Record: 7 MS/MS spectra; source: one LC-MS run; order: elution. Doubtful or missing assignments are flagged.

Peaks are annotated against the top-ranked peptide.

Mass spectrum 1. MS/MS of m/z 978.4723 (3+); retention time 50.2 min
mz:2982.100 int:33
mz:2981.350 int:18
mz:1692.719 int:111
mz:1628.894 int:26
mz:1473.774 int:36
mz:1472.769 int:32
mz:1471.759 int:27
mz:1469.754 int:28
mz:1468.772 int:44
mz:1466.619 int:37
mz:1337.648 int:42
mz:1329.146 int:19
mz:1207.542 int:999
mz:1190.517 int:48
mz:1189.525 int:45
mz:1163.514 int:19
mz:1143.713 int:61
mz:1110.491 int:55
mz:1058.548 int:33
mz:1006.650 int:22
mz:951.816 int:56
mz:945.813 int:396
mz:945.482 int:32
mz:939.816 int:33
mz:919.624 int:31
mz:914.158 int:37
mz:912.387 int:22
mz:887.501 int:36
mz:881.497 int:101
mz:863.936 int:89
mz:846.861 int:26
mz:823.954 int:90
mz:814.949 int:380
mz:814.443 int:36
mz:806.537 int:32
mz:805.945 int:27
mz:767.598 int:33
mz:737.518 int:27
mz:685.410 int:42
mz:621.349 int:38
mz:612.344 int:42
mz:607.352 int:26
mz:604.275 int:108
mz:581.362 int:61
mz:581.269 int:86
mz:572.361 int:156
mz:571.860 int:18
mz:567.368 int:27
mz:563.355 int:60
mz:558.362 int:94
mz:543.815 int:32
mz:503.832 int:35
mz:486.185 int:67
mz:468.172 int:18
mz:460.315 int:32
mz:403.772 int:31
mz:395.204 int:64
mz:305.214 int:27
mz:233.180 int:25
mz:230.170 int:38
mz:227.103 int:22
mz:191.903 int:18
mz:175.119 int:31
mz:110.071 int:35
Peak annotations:
y1 +R 175.119
y3 +GY 395.204
y5 +GE 581.269
y8 +MAE 912.387
y10 +PT 1110.491
y11 +P 1207.542
y11²⁺ 604.275
y14 +SGD 1466.619
y16 +PE 1692.719
y16²⁺ 846.861
b1 +(tmtpro)-K(tmtpro) 737.518
b5²⁺ 621.349
b10²⁺ 863.936
y11-H2O 1189.525
y11-NH3 1190.517
b2-H3PO4 806.537
b2-H3PO4²⁺ 403.772
b3-H3PO4 919.624
b3-H3PO4²⁺ 460.315
b4-H3PO4 1006.650
b4-H3PO4²⁺ 503.832
b4-H2O²⁺ 543.815
b5-H3PO4 1143.713
b5-H3PO4²⁺ 572.361
b5-H2O²⁺ 612.344
b7-H3PO4²⁺ 685.410
b10-H3PO4 1628.894
b10-H3PO4²⁺ 814.949
parent-H3PO4³⁺ 945.813
PE internal 227.103
PESGD internal 486.185
immonium H 110.071
whole tag 305.214
Best match: (tmtpro)-K(tmtpro)S(ph)ISHPESGDPPTMAEGEGYR
P(correct): 0.99

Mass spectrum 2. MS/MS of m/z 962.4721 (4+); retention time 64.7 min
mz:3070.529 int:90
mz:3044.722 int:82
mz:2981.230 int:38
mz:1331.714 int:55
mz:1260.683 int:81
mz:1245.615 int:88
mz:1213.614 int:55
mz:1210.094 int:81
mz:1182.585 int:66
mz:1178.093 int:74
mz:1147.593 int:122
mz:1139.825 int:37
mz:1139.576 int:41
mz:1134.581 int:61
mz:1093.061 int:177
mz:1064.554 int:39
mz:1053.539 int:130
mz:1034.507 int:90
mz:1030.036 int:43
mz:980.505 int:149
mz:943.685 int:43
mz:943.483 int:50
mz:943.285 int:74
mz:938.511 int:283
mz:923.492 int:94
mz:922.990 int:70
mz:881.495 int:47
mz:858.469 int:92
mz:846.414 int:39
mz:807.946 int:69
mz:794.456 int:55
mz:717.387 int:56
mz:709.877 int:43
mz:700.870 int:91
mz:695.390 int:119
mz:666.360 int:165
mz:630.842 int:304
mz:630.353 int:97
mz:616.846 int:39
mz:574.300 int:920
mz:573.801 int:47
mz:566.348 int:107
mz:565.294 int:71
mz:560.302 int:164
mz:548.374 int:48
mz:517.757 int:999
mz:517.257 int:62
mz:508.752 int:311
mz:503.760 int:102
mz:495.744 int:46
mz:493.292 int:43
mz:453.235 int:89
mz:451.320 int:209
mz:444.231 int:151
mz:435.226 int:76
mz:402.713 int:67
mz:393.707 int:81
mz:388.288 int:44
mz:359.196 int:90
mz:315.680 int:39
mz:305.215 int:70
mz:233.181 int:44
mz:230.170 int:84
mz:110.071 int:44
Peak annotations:
y1 +K(tmtpro) 451.320
y2 +D 566.348
y3 +E 695.390
y4 +V 794.456
y5 +S 881.495
y6 +G 938.511
b2 +(tmtpro)-ST 493.292
b3 +H 630.353
b3²⁺ 315.680
b4 +S 717.387
b4²⁺ 359.196
b5²⁺ +S 402.713
b6²⁺ +T 453.235
b7 +E 1034.507
b7²⁺ 517.757
b8 +L 1147.593
b8²⁺ 574.300
b9 +L 1260.683
b9²⁺ 630.842
b10 +A 1331.714
b10²⁺ 666.360
b11²⁺ +S 709.877
b5-H2O²⁺ 393.707
b6-H2O²⁺ 444.231
b7-H2O²⁺ 508.752
b8-H2O²⁺ 565.294
b11-H2O²⁺ 700.870
b14-H3PO4²⁺ 846.414
immonium H 110.071
whole tag 305.215
Best match: (tmtpro)-STHSSTELLASM(ox)GS(ph)VDETK(tmtpro)ENGSVEDK(tmtpro)
P(correct): 0.55
Also possible: (tmtpro)-STHSSTELLAS(ph)M(ox)GSVDETK(tmtpro)ENGSVEDK(tmtpro) [0.40]
Positional isomers that this scan does not fully resolve.

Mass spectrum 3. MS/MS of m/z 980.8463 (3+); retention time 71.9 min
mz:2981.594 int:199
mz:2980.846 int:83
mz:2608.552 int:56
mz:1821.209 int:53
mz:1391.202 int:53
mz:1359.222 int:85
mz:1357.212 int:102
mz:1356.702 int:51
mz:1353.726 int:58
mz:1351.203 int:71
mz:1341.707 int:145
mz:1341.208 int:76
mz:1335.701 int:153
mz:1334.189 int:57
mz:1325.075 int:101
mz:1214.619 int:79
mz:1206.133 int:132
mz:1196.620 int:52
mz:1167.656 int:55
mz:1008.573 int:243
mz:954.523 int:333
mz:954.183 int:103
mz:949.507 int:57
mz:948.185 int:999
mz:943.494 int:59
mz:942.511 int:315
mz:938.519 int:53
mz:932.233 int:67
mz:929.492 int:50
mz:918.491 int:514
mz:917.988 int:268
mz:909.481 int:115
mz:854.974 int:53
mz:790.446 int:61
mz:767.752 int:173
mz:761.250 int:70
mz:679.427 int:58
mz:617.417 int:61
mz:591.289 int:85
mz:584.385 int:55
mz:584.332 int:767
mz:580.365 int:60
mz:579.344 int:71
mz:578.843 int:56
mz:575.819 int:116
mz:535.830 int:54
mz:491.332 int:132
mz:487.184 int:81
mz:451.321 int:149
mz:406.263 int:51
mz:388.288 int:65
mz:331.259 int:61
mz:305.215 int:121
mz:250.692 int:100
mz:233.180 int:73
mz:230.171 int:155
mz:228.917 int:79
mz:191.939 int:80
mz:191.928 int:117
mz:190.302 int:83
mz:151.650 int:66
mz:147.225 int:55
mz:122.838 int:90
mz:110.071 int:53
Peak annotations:
y1 +K(tmtpro) 451.321
y2 +E 580.365
y3 +V 679.427
y6 +PTM 1008.573
b2 +(tmtpro)-RR 617.417
b8 1167.656
b8²⁺ 584.332
b12²⁺ 790.446
b13²⁺ +E 854.974
b8-NH3²⁺ 575.819
b15-H3PO4²⁺ 917.988
b20-H3PO4²⁺ 1196.620
parent-H3PO4³⁺ 948.185
whole tag 305.215
b15-H3PO4²⁺ M+1 918.491
Best match: (tmtpro)-RRPGPSPDGLLEEGS(ph)PTMVEK(tmtpro)
P(correct): 0.90

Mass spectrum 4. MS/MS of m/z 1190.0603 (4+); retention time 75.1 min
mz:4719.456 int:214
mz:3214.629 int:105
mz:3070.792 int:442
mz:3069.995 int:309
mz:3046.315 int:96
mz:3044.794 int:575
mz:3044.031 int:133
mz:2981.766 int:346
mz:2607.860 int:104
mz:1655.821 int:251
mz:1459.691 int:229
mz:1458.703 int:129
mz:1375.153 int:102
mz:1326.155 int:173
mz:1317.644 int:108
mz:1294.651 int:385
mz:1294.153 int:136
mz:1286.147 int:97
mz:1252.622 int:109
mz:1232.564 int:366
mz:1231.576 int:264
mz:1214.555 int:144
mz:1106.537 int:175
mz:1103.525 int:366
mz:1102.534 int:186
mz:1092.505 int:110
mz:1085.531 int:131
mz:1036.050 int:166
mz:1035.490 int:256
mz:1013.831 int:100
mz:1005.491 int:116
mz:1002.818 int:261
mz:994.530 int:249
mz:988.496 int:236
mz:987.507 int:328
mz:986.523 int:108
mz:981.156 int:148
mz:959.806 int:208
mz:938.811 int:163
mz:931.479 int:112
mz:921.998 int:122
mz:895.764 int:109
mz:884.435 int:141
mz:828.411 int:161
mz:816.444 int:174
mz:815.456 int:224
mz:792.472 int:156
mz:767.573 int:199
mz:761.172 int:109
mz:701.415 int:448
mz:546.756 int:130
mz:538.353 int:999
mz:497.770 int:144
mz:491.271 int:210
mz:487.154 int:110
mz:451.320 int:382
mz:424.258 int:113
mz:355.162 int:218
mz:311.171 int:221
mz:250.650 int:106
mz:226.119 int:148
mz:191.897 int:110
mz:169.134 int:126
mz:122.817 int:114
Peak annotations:
y1 +K(tmtpro) 451.320
y2 +S 538.353
y3 +Y 701.415
y4 +N 815.456
y6 +GD 987.507
y7 +D 1102.534
y8 +E 1231.576
y10 +NI 1458.703
b6 1092.505
b6²⁺ 546.756
y8-NH3 1214.555
b4-H3PO4 792.472
b6-H3PO4 994.530
b6-H3PO4²⁺ 497.770
b8-H2O 1232.564
b11-H3PO4²⁺ 921.998
b12-H3PO4²⁺ 986.523
b13-H3PO4²⁺ 1036.050
b17-H3PO4²⁺ 1252.622
b18-H3PO4²⁺ 1326.155
PQ internal 226.119
PVN internal 311.171
PQE internal 355.162
PVNI internal 424.258
Best match: (tmtpro)-RYVS(ph)SDGTEK(tmtpro)EEVTM(ox)QGM(ox)PQEPVNIEDGDNYSK(tmtpro)
P(correct): 0.75
Also possible: (tmtpro)-RYVSS(ph)DGTEK(tmtpro)EEVTM(ox)QGM(ox)PQEPVNIEDGDNYSK(tmtpro) [0.15]
Positional isomers that this scan does not fully resolve.

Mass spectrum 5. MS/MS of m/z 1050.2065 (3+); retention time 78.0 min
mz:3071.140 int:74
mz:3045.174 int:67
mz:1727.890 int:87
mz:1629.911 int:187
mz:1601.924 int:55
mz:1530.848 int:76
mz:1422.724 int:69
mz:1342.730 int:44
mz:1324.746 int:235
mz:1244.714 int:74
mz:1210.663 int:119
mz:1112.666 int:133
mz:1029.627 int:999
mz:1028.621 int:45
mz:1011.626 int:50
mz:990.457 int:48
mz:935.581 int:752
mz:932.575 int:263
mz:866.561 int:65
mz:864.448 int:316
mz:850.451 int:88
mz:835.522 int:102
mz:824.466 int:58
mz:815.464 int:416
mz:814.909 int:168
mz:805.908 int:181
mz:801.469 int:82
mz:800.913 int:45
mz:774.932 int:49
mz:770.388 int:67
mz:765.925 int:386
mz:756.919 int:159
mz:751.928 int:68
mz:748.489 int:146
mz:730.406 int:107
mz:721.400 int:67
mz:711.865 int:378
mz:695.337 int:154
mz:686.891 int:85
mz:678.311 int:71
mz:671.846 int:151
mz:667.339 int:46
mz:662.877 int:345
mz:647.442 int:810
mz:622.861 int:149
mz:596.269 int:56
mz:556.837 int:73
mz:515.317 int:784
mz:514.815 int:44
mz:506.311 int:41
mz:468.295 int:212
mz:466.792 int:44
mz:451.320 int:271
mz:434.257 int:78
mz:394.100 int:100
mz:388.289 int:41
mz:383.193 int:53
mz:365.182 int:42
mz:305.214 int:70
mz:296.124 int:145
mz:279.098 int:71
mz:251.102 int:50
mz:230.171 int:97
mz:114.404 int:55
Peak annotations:
y1 +K(tmtpro) 451.320
y3 +PV 647.442
y4 +T 748.489
y5 +S 835.522
y6 +P 932.575
y6²⁺ 466.792
y7 +P 1029.627
y7²⁺ 515.317
b1 +(tmtpro)-E 434.257
b2 +K(tmtpro) 866.561
b6²⁺ 671.846
b9²⁺ +QSA 814.909
b10 +V 1727.890
b10²⁺ 864.448
y7-H2O 1011.626
y7-H2O²⁺ 506.311
y8-H3PO4 1112.666
y8-H3PO4²⁺ 556.837
b3-H3PO4 935.581
b3-H3PO4²⁺ 468.295
b6-H3PO4 1244.714
b6-H3PO4²⁺ 622.861
b7-H3PO4²⁺ 686.891
b8-H3PO4²⁺ 730.406
b8-H2O²⁺ 770.388
b9-H3PO4 1530.848
b9-H3PO4²⁺ 765.925
b9-H2O²⁺ 805.908
b10-H3PO4 1629.911
b10-H3PO4²⁺ 815.464
PPST internal 383.193
PPDQSA internal 596.269
whole tag 305.214
Best match: (tmtpro)-EK(tmtpro)S(ph)PPDQSAVPNT(ph)PPSTPVK(tmtpro)
P(correct): 0.99

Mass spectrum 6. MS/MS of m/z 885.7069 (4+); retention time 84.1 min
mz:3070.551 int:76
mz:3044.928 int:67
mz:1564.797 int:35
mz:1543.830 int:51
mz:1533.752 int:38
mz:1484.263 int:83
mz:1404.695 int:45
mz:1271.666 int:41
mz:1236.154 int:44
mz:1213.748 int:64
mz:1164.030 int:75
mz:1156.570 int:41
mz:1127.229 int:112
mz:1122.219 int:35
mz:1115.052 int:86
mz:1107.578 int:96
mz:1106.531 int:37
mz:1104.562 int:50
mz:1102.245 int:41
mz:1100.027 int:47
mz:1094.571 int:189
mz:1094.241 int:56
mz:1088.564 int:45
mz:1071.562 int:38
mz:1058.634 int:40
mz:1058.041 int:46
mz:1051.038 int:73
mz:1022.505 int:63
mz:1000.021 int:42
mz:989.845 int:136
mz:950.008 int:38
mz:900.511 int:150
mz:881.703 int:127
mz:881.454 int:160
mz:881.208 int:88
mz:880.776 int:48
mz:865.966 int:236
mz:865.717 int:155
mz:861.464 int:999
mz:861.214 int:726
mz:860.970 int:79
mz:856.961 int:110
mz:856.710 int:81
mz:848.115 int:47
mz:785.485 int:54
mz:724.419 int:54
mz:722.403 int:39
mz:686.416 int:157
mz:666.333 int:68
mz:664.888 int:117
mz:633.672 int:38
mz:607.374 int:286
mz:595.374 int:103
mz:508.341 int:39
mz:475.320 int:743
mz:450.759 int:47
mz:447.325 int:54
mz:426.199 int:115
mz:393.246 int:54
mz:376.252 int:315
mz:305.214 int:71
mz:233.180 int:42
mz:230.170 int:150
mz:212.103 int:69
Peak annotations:
y2 +GK(tmtpro) 508.341
y3 +S 595.374
y4 +E 724.419
y6 +GK(tmtpro) 1213.748
y6²⁺ 607.374
y7²⁺ +D 664.888
y8²⁺ +D 722.403
y12³⁺ 666.333
y14²⁺ +SD 1100.027
y15²⁺ +I 1156.570
y19³⁺ 880.776
y23³⁺ 1022.505
b1 +(tmtpro)-A 376.252
b2 +V 475.320
b4 +PN 686.416
b5 +V 785.485
b6 +D 900.511
b13 1543.830
b18²⁺ 1106.531
y12-H3PO4²⁺ 950.008
y14-H3PO4²⁺ 1051.038
y15-H3PO4²⁺ 1107.578
y18-H3PO4²⁺ 1236.154
y19-H3PO4²⁺ 1271.666
y23-H3PO4²⁺ 1484.263
b17-H3PO4²⁺ 1000.021
b19-H3PO4²⁺ 1115.052
a2 447.325
parent-H3PO4⁴⁺ 861.214
parent-H2O⁴⁺ 881.208
parent-NH3⁴⁺ 881.454
PN internal 212.103
PNVD internal 426.199
whole tag 305.214
parent-H3PO4⁴⁺ M+1 861.464
parent-NH3⁴⁺ M+1 881.703
Best match: (tmtpro)-AVPNVDAGSIISDTERS(ph)DDGK(tmtpro)ESGK(tmtpro)
P(correct): 0.70
Also possible: (tmtpro)-AVPNVDAGSIISDT(ph)ERSDDGK(tmtpro)ESGK(tmtpro) [0.25]
Positional isomers that this scan does not fully resolve.

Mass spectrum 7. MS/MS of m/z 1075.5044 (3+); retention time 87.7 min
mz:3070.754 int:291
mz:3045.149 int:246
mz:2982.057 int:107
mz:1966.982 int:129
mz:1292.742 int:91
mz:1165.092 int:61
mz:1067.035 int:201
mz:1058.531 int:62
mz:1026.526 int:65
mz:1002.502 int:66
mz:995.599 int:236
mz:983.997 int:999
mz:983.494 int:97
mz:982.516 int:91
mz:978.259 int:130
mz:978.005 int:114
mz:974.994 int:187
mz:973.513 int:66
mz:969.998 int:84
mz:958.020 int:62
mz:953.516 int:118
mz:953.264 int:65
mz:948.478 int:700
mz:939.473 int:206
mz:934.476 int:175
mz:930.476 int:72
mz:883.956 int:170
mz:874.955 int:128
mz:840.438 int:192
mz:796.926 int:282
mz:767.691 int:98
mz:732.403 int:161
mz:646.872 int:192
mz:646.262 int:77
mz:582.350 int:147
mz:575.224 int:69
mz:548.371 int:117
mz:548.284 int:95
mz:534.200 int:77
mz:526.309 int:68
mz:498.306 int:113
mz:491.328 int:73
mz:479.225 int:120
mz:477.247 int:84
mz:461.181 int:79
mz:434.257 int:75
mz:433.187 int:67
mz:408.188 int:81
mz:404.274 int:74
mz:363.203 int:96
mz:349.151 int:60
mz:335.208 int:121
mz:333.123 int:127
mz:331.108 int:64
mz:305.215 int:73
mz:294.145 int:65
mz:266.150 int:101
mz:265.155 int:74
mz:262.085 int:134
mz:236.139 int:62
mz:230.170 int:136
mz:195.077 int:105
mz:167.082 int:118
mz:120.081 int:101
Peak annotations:
y2 +FV 265.155
b1 +(tmtpro)-E 434.257
b3 +K(tmtpro)E 995.599
b3²⁺ 498.306
b5²⁺ +PA 582.350
b6 +E 1292.742
b6²⁺ 646.872
b8²⁺ +GN 732.403
b9²⁺ +E 796.926
b10²⁺ +S 840.438
b11²⁺ +S 883.956
b12²⁺ +E 948.478
b13 +A 1966.982
b13²⁺ 983.997
b11-H2O²⁺ 874.955
b12-H2O²⁺ 939.473
b13-H2O²⁺ 974.994
b15-H3PO4²⁺ 1067.035
b17-H3PO4²⁺ 1165.092
M(ox)N internal 262.085
NAM(ox) internal 333.123
NSF internal 349.151
PS(ph)PV internal 461.181
PS(ph)PVN internal 575.224
PS(ph)PVNA internal 646.262
immonium F 120.081
whole tag 305.215
Best match: (tmtpro)-EK(tmtpro)EPAEGNESSEAPS(ph)PVNAM(ox)NSFV
P(correct): 0.98

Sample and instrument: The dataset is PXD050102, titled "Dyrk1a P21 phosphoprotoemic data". The sample comes from Mus musculus. The study characterises knock-in mice carrying a human autism-linked Dyrk1a frameshift mutation (I48K) and tests whether early chronic lithium treatment rescues their phenotypes. Whole-brain phospho-proteomes were compared between wild-type and mutant mice, vehicle- or lithium-treated, at postnatal day 21. Only two fraction runs are deposited, so each run likely holds several conditions. The sample: material: whole brain; time: postnatal day 21; extract: phosphopeptide immunoaffinity enrichment. The protein sample was treated with trypsin for digestion. Tandem mass spectra were obtained on Orbitrap Fusion by means of HCD fragmentation.